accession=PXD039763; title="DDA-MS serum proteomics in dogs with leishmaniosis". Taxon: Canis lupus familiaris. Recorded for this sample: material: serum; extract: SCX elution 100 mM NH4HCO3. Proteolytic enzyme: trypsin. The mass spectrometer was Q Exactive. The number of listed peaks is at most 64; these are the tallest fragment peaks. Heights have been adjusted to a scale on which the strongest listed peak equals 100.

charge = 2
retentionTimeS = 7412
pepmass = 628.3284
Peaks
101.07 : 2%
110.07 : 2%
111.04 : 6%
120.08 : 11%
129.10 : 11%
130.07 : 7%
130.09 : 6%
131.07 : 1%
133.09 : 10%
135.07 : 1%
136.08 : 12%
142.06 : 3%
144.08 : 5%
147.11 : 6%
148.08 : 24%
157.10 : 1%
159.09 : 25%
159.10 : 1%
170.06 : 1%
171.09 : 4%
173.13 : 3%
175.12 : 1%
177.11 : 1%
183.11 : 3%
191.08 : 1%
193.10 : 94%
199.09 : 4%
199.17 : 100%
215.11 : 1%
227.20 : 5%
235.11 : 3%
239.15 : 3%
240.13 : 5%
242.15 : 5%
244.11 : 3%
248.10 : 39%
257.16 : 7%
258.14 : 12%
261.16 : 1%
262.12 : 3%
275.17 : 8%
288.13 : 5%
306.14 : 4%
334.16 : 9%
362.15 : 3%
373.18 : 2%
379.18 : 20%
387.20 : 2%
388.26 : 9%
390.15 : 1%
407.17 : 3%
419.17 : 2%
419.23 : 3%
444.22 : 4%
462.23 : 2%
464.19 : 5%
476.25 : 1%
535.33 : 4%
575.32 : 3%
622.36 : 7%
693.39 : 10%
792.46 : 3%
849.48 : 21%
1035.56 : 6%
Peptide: [+57.0215]-YWGVASFLQK
Posterior probability: 90%
Also possible: nothing close
Modified residues: carbamidomethylation on the N-terminus
Backbone bonds with an ion: 9 of 9
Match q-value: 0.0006
Residues whose order the peaks leave open: none
Annotation: 101.07 immonium Q, 120.08 immonium F, 129.10 y1-H2O, 130.09 y1-NH3, 136.08 immonium Y, 147.11 y1, 157.10 internal-GV, 159.09 immonium W, 193.10 a1, 235.11 internal-SF, 242.15 internal-LQ, 244.11 internal-WG, 257.16 y2-H2O, 258.14 y2-NH3, 261.16 internal-FL, 275.17 y2, 288.13 internal-ASF-H2O, 306.14 internal-ASF, 379.18 a2, 388.26 y3, 407.17 b2, 419.23 internal-ASFL, 464.19 b3, 476.25 internal-SFLQ, 535.33 y4, 622.36 y5, 693.39 y6, 792.46 y7, 849.48 y8, 1035.56 y9